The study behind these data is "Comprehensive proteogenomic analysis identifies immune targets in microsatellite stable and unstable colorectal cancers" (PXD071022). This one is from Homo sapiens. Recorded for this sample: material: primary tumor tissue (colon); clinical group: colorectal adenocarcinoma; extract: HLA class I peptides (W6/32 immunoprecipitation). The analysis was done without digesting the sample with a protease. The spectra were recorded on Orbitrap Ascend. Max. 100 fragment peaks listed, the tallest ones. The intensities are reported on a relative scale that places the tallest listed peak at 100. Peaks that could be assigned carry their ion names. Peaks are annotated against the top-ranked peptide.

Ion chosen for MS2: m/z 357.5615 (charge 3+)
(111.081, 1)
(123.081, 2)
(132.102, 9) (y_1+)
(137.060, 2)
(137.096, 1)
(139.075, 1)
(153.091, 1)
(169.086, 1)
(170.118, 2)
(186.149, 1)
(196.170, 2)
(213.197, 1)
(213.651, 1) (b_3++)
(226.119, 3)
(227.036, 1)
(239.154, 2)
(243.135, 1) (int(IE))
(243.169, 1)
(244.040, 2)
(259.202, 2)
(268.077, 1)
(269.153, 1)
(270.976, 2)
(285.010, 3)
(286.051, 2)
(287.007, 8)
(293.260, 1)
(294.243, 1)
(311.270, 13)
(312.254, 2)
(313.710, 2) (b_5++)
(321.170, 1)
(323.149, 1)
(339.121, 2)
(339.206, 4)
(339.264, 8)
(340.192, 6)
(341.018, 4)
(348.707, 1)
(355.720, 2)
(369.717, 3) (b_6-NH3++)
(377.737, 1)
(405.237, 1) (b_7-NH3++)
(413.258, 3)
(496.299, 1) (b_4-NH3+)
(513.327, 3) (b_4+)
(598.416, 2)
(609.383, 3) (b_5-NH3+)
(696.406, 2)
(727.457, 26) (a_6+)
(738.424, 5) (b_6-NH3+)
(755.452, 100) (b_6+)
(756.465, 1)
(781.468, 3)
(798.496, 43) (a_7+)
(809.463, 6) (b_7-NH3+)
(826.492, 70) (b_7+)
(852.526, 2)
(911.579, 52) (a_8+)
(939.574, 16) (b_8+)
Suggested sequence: RIRSIEALL 0.99
Modifications: none
Bond coverage: 6 of 8
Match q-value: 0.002
From protein: Ribosome-binding protein 1 (RRBP1, Q9P2E9)
Position in protein: 956-964
Protein's organism: Homo sapiens